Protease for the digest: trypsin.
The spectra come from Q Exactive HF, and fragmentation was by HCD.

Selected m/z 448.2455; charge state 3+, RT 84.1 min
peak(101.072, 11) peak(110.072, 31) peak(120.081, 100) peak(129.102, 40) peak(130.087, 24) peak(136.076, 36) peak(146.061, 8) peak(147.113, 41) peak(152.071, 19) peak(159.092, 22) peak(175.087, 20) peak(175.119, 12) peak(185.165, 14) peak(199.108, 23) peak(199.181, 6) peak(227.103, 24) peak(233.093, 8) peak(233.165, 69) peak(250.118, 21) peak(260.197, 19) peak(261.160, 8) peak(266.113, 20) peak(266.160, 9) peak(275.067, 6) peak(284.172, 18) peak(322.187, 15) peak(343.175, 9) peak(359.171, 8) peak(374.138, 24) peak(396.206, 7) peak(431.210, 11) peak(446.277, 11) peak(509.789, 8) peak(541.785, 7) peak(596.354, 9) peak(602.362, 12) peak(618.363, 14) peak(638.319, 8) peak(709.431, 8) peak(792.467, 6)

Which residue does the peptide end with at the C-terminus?
Lysine, i.e. K.

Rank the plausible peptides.
FIPEM(ox)IALQHK (prob. 0.99)

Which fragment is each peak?
mz,ion
147.113,y1
284.172,y2
596.354,y5
709.431,y6
541.785,y9++
261.160,b2
129.102,y1-H2O
130.087,y1-NH3
266.160,y2-H2O
792.467,y7-CH4SO
509.789,y9-CH4SO++
233.165,a2
199.108,internal PE-CO
227.103,internal PE
374.138,internal PEM(ox)
101.072,imm(Q)
110.072,imm(H)
120.081,imm(F)

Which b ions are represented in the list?
b2.